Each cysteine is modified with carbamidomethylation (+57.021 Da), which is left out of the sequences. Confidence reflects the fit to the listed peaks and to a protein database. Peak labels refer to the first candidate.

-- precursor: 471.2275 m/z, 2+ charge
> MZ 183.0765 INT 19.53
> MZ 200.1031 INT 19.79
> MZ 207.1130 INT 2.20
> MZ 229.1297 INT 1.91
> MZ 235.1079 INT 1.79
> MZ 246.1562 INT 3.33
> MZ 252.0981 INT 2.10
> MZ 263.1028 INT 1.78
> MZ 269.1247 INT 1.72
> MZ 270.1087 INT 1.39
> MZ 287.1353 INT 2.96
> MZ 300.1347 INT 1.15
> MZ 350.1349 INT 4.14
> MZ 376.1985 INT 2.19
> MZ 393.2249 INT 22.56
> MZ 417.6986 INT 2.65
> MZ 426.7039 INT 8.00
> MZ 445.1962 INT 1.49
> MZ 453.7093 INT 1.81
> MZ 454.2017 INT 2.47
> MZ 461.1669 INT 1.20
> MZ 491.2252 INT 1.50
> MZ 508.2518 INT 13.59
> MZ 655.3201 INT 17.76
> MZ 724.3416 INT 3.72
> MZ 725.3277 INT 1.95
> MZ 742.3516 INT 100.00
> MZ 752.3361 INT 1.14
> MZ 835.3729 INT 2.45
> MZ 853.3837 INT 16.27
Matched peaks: 246.1562 is y2 +AR, 393.2249 is y3 +F, 508.2518 is y4 +D, 655.3201 is y5 +F, 742.3516 is y6 +S, 200.1031 is b2 +AQ, 287.1353 is b3 +S, 229.1297 is y2-NH3, 376.1985 is y3-NH3, 491.2252 is y4-NH3, 724.3416 is y6-H2O, 725.3277 is y6-NH3, 853.3837 is y7-NH3, 426.7039 is y7-H2O^2, 183.0765 is b2-NH3, 269.1247 is b3-H2O, 270.1087 is b3-NH3, 207.1130 is internal SF-CO, 235.1079 is internal SF, 263.1028 is internal FD, 350.1349 is internal SFD
Leading candidate: AQSFDFAR [0.99]
Calculated mass: 940.4403 Da
From protein: D-lactate dehydrogenase (cytochrome) (CTHT_0073400, G0SHU4)
Measured neutral mass: 940.440 Da
Order not fixed by the main ion series: A1-Q2, A7-R8

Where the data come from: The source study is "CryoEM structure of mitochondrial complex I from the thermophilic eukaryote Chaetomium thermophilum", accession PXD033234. The sample under study is from Thermochaetoides thermophila. Mitochondrial complex I was purified from the thermophilic fungus Chaetomium thermophilum for a cryo-EM structure study. A single proteomic run checks the protein composition of the purified complex. The sample: material: purified mitochondrial complex I. Proteolysis was carried out with trypsin. Fragmentation was carried out by HCD, with Orbitrap Fusion Lumos as the instrument.